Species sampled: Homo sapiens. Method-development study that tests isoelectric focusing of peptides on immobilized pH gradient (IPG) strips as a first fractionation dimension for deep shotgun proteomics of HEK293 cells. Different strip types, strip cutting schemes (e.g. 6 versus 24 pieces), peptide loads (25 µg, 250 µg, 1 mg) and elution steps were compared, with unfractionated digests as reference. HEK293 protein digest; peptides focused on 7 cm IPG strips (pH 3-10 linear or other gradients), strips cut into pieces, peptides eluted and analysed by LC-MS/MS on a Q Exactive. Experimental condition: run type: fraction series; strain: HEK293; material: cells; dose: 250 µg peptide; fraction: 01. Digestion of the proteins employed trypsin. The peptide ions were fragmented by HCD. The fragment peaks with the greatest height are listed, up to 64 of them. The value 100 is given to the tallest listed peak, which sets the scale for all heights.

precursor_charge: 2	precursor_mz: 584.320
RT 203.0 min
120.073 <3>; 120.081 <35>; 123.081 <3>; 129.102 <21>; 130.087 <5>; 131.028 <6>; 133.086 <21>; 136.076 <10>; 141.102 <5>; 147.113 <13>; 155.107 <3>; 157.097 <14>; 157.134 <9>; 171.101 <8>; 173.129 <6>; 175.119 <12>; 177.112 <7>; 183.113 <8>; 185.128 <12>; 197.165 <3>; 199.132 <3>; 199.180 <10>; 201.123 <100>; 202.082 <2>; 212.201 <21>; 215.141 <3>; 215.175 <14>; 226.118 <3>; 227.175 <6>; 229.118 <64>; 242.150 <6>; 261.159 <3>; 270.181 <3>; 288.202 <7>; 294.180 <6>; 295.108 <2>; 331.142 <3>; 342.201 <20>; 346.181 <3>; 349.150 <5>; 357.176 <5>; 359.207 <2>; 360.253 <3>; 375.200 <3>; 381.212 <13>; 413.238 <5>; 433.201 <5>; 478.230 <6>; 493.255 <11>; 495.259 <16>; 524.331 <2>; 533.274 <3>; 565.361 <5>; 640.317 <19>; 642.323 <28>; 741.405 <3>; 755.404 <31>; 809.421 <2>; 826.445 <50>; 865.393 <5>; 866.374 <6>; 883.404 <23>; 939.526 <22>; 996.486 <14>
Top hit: DLLALFNSFK
Probability correct: 0.99
Molecular formula: C56H86N12O15; Calculated monoisotopic mass: 1166.6336 Da; Cleavages seen: 8 of 9; Organism: Homo sapiens; Neutral mass: 1166.625 Da; Order not shown by the fragments: D1-L2
What each peak is: 120.081 (immonium F), 129.102 (y(1)-H2O), 130.087 (y(1)-NH3), 147.113 (y(1)), 157.134 (LA-CO internal), 185.128 (LA internal), 199.180 (LL-CO internal), 201.123 (a(2)), 202.082 (NS internal), 227.175 (LL internal), 229.118 (b(2)), 261.159 (LF internal), 294.180 (y(2)), 331.142 (FNS-H2O internal), 342.201 (b(3)), 349.150 (FNS internal), 375.200 (LFN internal), 381.212 (y(3)), 413.238 (b(4)), 478.230 (y(4)-NH3), 495.259 (y(4)), 642.323 (y(5)), 755.404 (y(6)), 809.421 (y(7)-NH3), 826.445 (y(7)), 939.526 (y(8))